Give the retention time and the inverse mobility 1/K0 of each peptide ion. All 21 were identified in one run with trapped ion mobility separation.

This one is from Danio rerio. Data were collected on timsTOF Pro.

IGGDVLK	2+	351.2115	25.9	0.711
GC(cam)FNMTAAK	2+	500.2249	26.7	0.804
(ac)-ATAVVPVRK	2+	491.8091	59.6	0.822
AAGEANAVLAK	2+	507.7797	24.2	0.819
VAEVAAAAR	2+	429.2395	21.1	0.750
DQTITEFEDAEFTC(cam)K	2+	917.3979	60.4	1.062
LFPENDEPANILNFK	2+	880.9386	67.6	1.061
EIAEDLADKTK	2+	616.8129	67.4	0.904
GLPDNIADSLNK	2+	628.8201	63.8	0.894
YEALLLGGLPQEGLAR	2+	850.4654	67.7	1.066
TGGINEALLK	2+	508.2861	66.8	0.810
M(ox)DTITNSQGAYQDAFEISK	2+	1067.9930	59.8	1.136
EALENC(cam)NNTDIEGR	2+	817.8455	54.3	1.000
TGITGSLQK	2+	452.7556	24.8	0.767
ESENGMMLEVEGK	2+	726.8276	60.1	0.950
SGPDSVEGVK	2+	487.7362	21.7	0.761
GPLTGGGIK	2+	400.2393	25.3	0.737
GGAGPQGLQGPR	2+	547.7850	23.5	0.839
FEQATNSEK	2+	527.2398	17.0	0.819
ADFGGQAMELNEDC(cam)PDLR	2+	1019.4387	61.8	1.120
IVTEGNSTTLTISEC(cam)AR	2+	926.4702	58.5	1.079